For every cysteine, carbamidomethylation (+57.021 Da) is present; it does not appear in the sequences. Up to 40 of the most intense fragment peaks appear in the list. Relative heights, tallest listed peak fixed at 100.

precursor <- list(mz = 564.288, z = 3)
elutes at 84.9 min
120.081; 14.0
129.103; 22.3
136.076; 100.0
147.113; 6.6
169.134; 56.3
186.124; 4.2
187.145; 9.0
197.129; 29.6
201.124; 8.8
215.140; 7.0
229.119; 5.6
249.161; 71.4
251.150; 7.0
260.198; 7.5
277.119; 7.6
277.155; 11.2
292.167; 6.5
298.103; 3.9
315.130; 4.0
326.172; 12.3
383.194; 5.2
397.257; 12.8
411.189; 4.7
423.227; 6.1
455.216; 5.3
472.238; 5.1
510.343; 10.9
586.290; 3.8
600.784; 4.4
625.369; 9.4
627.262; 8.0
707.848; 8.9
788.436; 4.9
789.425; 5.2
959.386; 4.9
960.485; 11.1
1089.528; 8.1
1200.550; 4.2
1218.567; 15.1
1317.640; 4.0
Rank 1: YIPVEEGDYDIHIK, probability 99%
Mods: none; Protein: Calponin-homology (CH) domain-containing protein (NEMVEDRAFT_v1g239614, A7RNL3); Residues: 1637-1650; Peptide ends: one end was not made by the enzyme
Annotated peaks:
120.081; 14.0 = unassigned
129.103; 22.3 = y1-H2O
136.076; 100.0 = imm. Y
147.113; 6.6 = y1
169.134; 56.3 = internal PV-CO
186.124; 4.2 = unassigned
187.145; 9.0 = unassigned
197.129; 29.6 = internal PV
201.124; 8.8 = internal VE-CO
215.140; 7.0 = unassigned
229.119; 5.6 = internal VE
249.161; 71.4 = a2
251.150; 7.0 = internal IH
260.198; 7.5 = y2
277.119; 7.6 = unassigned
277.155; 11.2 = b2
292.167; 6.5 = unassigned
298.103; 3.9 = unassigned
315.130; 4.0 = unassigned
326.172; 12.3 = internal PVE
383.194; 5.2 = unassigned
397.257; 12.8 = y3
411.189; 4.7 = unassigned
423.227; 6.1 = unassigned
455.216; 5.3 = internal PVEE
472.238; 5.1 = y12 3+
510.343; 10.9 = y4
586.290; 3.8 = unassigned
600.784; 4.4 = y10-H2O 2+
625.369; 9.4 = y5
627.262; 8.0 = internal PVEEGD
707.848; 8.9 = y12 2+
788.436; 4.9 = y6
789.425; 5.2 = unassigned
959.386; 4.9 = unassigned
960.485; 11.1 = y8
1089.528; 8.1 = y9
1200.550; 4.2 = y10-H2O
1218.567; 15.1 = y10
1317.640; 4.0 = y11

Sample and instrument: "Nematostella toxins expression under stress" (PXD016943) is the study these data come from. In terms of species, the sample is from Nematostella vectensis. Sample details: material: whole polyps (3 females pooled); strain: North Carolina population; treatment: control (20 °C, normal conditions). Digestion: trypsin. Measured on Q Exactive (HCD).